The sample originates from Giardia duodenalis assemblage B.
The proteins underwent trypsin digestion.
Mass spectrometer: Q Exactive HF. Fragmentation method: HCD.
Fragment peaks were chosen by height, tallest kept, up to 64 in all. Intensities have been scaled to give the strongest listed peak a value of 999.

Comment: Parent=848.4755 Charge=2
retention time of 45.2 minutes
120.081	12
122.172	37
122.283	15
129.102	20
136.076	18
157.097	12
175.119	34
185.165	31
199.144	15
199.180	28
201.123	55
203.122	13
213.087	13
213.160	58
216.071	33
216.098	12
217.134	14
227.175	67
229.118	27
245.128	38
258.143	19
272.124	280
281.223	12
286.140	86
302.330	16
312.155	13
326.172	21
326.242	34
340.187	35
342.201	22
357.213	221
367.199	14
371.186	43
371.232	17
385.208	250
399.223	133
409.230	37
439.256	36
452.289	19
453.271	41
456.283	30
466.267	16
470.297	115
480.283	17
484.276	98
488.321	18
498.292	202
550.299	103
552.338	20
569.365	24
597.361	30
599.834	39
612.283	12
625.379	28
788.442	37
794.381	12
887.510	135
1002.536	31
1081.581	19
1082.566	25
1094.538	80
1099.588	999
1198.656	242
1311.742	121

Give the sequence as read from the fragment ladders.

Given a precursor m/z of 848.4755 and a charge of 2+, the neutral mass equals 1694.936 Da.

Reading from the C-terminal end, the y series starts at water plus a proton (19.018):
y1 175.119: +156.101 = R
y(n) 488.321: +313.202 = residues left unassigned
y(n) 625.379: +137.058 = H
y(n) 788.442: +163.063 = Y
y(n) 887.510: +99.068 = V
y(n) 1002.536: +115.026 = D
y(n) 1099.588: +97.052 = P
y(n) 1198.656: +99.068 = V
y(n) 1311.742: +113.086 = L/I
Between the last y ion and the whole peptide (MH+): 384.20 = residues left unassigned

b series read N-terminus first; origin at a proton (1.007):
b(n) 157.097: +156.090 = possibly R, or G + V
b(n) 272.124: +115.027 = D
b(n) 385.208: +113.084 = L/I
b(n) 498.292: +113.084 = L/I
b(n) 597.361: +99.069 = V

Together the steps give {156.090}DLLVPDVYH{313.202}R, with each open stretch written as its mass. I and L are not distinguished.

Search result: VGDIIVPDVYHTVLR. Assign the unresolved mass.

156.090 Da is VG, whose residues add up to 156.090.
313.202 Da is TVL, whose residues add up to 313.200.
Total: 1694.936 Da calculated, 1694.936 Da from the precursor.

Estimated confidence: 99%
Annotated peaks:
129.102	a2
136.076	immonium Y
157.097	b2
175.119	y1
185.165	int. IV-28
199.180	int. II-28
201.123	int. TV
213.087	int. PD
213.160	int. IV
227.175	int. II
229.118	int. DI
272.124	b3
286.140	int. GDI
312.155	int. VPD
326.242	int. IIV
342.201	int. DII
357.213	a4
367.199	b4-18
385.208	b4
399.223	int. GDII
470.297	a5
480.283	b5-18
488.321	y4
498.292	b5
550.299	y9^2
569.365	a6
597.361	b6
599.834	y10^2
625.379	y5
788.442	y6
887.510	y7
1002.536	y8
1081.581	y9-18
1082.566	y9-17
1099.588	y9
1198.656	y10
1311.742	y11